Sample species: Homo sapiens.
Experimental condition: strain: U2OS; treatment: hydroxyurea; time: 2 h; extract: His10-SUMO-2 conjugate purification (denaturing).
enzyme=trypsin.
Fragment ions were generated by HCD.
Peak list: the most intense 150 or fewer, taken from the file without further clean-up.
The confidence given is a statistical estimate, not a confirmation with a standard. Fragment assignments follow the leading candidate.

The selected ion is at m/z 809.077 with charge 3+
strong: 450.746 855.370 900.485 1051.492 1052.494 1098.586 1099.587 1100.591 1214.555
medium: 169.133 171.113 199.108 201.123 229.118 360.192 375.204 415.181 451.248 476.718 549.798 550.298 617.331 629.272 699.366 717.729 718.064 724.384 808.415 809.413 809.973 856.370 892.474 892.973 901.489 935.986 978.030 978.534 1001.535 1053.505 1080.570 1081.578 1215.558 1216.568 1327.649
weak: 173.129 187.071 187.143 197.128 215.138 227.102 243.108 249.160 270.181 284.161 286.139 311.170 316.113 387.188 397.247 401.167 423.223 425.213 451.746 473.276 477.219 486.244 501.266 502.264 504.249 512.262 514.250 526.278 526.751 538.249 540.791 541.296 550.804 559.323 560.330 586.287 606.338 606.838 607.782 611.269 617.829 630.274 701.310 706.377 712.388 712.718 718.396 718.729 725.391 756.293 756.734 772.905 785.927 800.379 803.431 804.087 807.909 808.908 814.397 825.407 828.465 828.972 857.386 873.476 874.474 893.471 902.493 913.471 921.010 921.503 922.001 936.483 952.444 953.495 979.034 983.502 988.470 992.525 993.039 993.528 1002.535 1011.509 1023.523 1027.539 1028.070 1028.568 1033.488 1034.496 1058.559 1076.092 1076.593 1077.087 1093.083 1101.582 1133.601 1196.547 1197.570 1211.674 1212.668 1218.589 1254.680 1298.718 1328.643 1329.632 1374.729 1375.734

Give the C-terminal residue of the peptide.
Lysine, symbol K.

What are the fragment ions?
375.204 (y_3) | 504.249 (y_4) | 617.331 (y_5) | 803.431 (y_7) | 900.485 (y_8) | 450.746 (y_8++) | 1001.535 (y_9) | 501.266 (y_9++) | 1098.586 (y_10) | 549.798 (y_10++) | 1211.674 (y_11) | 606.338 (y_11++) | 1374.729 (y_12) | 785.927 (y_14++) | 229.118 (b_2) | 286.139 (b_3) | 415.181 (b_4) | 514.250 (b_5) | 629.272 (b_6) | 855.370 (b_8) | 1051.492 (b_10) | 1214.555 (b_11) | 1327.649 (b_12) | 699.366 (y_6-NH3) | 1080.570 (y_10-H2O) | 540.791 (y_10-H2O++) | 611.269 (b_6-H2O) | 1033.488 (b_10-H2O) | 1196.547 (b_11-H2O) | 201.123 (a_2) | 387.188 (a_4) | 169.133 (PV-CO internal) | 171.113 (PT-CO internal) | 187.071 (EG internal) | 197.128 (PV internal) | 199.108 (PT internal) | 227.102 (PE internal) | 284.161 (PSV internal) | 316.113 (EGE internal) | 360.192 (PVY internal) | 397.247 (PSVI internal) | 401.167 (GEVD internal) | 423.223 (PEPV internal) | 473.276 (PVYI internal) | 586.287 (PEPVY internal) | 451.248 (y_8++ isotope) | 451.746 (y_8++ 2nd isotope) | 541.296 (y_10-H2O++ isotope) | 550.298 (y_10++ isotope) | 550.804 (y_10++ 2nd isotope) | 606.838 (y_11++ isotope) | 630.274 (b_6 isotope) | 856.370 (b_8 isotope) | 901.489 (y_8 isotope) | 902.493 (y_8 2nd isotope) | 1002.535 (y_9 isotope) | 1034.496 (b_10-H2O isotope) | 1052.494 (b_10 isotope) | 1053.505 (b_10 2nd isotope) | 1081.578 (y_10-H2O isotope) | 1099.587 (y_10 isotope) | 1100.591 (y_10 2nd isotope) | 1212.668 (y_11 isotope) | 1215.558 (b_11 isotope) | 1216.568 (b_11 2nd isotope) | 1328.643 (b_12 isotope) | 1375.734 (y_12 isotope)

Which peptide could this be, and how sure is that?
VEGEVDPEPVYIPTPSVIEPMK (confidence 99%)